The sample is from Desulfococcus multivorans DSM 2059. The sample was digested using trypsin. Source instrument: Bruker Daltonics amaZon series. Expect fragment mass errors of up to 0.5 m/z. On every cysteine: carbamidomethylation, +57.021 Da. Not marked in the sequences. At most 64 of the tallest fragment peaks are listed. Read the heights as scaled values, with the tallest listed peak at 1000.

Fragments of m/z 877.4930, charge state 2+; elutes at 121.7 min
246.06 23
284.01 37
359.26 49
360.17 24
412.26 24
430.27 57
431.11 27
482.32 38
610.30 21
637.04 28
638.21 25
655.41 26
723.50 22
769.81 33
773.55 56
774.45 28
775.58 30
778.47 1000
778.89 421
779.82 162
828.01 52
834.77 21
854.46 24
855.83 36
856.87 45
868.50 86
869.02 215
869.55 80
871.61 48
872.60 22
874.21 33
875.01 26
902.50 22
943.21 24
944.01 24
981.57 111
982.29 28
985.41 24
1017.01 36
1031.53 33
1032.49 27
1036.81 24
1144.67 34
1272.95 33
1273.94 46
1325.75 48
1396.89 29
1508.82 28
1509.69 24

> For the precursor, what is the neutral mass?
1752.971 Da, which is the difference m/z − 1.00728 multiplied by 2.

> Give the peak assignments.
778.47 = y14^2, 981.57 = b9, 868.50 = precursor-H2O^2, 430.27 = y4, 773.55 = y7, 828.01 = y15^2, 359.26 = y3, 482.32 = b5, 1144.67 = y10, 1031.53 = y9, 774.45 = y7 isotope, 637.04 = y11^2, 1508.82 = b14, 1032.49 = y9 isotope, 412.26 = y4-H2O, 1509.69 = b14 isotope, 246.06 = y2, 902.50 = y8, 723.50 = b7, 610.30 = b6

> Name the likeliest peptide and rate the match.
VVPADKLEEETLALAR (99%)